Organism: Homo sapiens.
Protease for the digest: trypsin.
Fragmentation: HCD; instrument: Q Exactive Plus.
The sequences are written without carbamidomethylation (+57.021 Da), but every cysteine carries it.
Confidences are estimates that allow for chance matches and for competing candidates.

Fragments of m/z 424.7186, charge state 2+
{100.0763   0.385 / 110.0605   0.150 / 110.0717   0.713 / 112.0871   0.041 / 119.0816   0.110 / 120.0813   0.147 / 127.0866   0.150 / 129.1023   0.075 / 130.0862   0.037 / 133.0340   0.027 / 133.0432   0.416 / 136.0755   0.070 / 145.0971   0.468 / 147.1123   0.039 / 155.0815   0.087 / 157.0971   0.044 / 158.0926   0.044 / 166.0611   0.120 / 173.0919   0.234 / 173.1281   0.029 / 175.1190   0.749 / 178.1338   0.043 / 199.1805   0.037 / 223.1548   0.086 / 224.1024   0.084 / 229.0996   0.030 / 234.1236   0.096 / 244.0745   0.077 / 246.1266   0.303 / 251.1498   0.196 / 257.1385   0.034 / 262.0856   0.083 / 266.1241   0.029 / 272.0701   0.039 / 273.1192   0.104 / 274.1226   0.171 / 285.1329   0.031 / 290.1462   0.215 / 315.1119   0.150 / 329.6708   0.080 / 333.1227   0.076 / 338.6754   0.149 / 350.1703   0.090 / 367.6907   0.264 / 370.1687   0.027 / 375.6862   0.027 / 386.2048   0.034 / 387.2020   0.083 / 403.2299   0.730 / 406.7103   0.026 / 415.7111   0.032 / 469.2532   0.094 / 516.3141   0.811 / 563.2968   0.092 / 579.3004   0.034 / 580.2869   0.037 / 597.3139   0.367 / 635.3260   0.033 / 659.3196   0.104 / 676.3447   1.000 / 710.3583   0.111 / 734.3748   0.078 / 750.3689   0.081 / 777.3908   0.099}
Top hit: ATCLLDR, high
Formula: C34H61N11O12S
Explained intensity: 60%
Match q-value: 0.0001
From protein: Serine/threonine-protein kinase Nek6 (NEK6, Q9HC98)
Species: Homo sapiens
Order taken from the database: none
Assigned peaks: 175.1190 (y1+), 290.1462 (y2+), 403.2299 (y3+), 516.3141 (y4+), 676.3447 (y5+), 338.6754 (y5++), 777.3908 (y6+), 173.0919 (b2+), 333.1227 (b3+), 158.0926 (y1-NH3+), 273.1192 (y2-NH3+), 386.2048 (y3-NH3+), 659.3196 (y5-NH3+), 329.6708 (y5-H2O++), 155.0815 (b2-H2O+), 315.1119 (b3-H2O+), 145.0971 (a2+), 415.7111 (precursor-H2O++), 244.0745 (internal TC-H2O), 246.1266 (internal CL-CO), 262.0856 (internal TC), 274.1226 (internal CL), 112.0871 (imm(R-NH3)), 133.0432 (imm(C(cam)))